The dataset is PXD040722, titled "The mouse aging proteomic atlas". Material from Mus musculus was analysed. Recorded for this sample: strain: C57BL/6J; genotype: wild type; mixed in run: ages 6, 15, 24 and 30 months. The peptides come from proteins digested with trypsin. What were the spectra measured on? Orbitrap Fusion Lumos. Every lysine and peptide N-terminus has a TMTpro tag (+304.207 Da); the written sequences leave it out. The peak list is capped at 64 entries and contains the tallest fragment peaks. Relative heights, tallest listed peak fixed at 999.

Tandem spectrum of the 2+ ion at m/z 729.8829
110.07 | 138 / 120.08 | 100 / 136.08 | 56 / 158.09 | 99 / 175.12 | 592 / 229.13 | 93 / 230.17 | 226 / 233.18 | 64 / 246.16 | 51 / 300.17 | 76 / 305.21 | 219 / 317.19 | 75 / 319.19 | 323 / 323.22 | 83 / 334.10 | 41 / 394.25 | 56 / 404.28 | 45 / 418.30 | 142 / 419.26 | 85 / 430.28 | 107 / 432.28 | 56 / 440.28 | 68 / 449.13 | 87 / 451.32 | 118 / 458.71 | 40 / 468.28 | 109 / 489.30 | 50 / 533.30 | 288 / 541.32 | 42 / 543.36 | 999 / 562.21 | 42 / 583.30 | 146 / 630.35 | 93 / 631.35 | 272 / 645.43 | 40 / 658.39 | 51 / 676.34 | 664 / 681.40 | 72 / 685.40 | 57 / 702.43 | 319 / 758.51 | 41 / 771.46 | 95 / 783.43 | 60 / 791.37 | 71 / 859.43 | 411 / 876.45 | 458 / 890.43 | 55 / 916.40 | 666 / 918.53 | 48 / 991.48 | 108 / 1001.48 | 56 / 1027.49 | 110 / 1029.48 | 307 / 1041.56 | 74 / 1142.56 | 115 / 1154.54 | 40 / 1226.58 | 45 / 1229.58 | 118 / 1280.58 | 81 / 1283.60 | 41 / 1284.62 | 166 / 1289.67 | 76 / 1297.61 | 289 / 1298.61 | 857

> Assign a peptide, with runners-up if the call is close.
YDW[+31.9898]DLLAAR (confidence 0.90)

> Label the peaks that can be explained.
543.36 → y5
916.40 → b4
175.12 → y1
876.45 → y7
859.43 → y7-NH3
1029.48 → b5
305.21 → whole tag
583.30 → b2
1142.56 → b6
468.28 → b1
991.48 → y8
430.28 → y4
158.09 → y1-NH3
229.13 → y2-NH3
449.13 → internal-DW[+31.9898]D
300.17 → y3-NH3
317.19 → y3
440.28 → a1
136.08 → Imm-Y
1001.48 → a5
246.16 → y2
658.39 → y6
562.21 → internal-DW[+31.9898]DL
334.10 → internal-DW[+31.9898]